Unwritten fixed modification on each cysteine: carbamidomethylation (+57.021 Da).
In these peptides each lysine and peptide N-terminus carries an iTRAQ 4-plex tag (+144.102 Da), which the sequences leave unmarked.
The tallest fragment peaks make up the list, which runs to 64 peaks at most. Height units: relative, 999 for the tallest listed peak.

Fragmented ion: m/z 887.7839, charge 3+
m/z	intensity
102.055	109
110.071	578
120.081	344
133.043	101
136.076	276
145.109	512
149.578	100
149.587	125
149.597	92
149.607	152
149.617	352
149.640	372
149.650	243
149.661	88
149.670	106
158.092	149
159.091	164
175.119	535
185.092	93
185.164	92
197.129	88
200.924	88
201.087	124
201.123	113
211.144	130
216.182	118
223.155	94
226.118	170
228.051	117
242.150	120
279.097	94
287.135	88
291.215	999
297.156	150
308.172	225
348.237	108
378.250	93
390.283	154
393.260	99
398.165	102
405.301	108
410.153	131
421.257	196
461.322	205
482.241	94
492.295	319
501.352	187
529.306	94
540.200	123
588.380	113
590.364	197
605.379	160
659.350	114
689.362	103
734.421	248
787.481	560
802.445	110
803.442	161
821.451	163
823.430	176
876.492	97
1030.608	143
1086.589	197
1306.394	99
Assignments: 291.215 = y(1)+ +K, 390.283 = y(2)+ +V, 461.322 = y(3)+ +A, 590.364 = y(4)+ +E, 308.172 = b(1)+ +Y, 421.257 = b(2)+ +L, 492.295 = b(3)+ +A, 605.379 = b(4)+ +L, 734.421 = b(5)+ +E, 821.451 = b(6)+ +S, 803.442 = b(6)-H2O+, 393.260 = a(2)+, 102.055 = imm(E), 110.071 = imm(H), 120.081 = imm(F), 133.043 = imm(C(cam)), 136.076 = imm(Y), 145.109 = tag ion
Call: YLALESMCTLASSEFSHEAVK
Estimated probability: 90%
Theoretical neutral mass: 2660.3070 Da
Intensity explained: 42%
Bonds covered: 10 of 20
Observed mass: 2660.330 Da
Residues whose order the peaks leave open: M7-H17

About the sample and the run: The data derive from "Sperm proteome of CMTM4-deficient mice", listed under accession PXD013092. The sample material stems from Mus musculus. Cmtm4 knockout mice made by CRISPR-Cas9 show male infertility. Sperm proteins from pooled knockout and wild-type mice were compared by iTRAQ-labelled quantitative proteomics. Recorded for this sample: material: sperm; itraq mix: Cmtm4 knockout and wild type. Proteolysis: trypsin. Data acquired on Q Exactive.